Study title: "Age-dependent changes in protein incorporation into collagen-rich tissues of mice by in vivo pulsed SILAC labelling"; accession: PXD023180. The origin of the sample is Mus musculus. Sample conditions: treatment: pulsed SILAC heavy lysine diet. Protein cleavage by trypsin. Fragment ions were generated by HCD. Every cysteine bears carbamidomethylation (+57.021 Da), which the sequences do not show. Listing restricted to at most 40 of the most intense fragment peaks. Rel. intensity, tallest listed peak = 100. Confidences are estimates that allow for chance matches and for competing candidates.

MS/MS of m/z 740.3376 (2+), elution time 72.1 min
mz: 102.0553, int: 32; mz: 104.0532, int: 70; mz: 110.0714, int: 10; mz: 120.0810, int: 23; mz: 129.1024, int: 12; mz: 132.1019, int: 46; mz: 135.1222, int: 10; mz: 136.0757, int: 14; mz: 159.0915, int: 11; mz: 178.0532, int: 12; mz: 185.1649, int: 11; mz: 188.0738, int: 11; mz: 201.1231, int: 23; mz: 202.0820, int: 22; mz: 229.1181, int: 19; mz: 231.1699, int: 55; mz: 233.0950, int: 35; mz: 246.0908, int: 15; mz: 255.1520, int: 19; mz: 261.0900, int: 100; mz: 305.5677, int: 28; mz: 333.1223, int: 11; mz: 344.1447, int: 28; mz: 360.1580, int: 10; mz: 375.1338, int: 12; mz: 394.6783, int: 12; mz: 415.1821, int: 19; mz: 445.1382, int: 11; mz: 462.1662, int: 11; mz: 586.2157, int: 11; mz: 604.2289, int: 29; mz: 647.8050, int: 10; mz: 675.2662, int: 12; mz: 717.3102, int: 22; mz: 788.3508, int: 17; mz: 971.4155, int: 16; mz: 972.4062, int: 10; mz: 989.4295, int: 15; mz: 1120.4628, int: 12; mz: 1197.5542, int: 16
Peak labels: 132.1019 y_1 +I, 231.1699 y_2 +V, 261.0900 b_2 +ME, 604.2289 b_5 +IDD, 717.3102 b_6 +L, 788.3508 b_7 +A, 989.4295 b_9 +SN, 1120.4628 b_10 +M, 586.2157 b_5-18, 971.4155 b_9-18, 972.4062 b_9-17, 233.0950 a_2, 201.1231 internal ID-28, 202.0820 internal SN, 229.1181 internal ID, 246.0908 internal NM, 333.1223 internal SNM, 344.1447 internal IDD, 360.1580 internal MEV, 375.1338 internal NME, 415.1821 internal DDLA, 462.1662 internal SNME, 102.0553 immonium E, 104.0532 immonium M
Assignment: MEIDDLASNMEVI
Posterior probability: 99%
Runners-up: none
Modifications: none; Molecular formula: C61H102N14O24S2; Precursor error: -1.8 ppm; Taxon: Mus musculus; Observed mass: 1478.661 Da; Peptide ends: one end was not made by the enzyme; Residues whose order the peaks leave open: M1-E2, I3-D5, S8-N9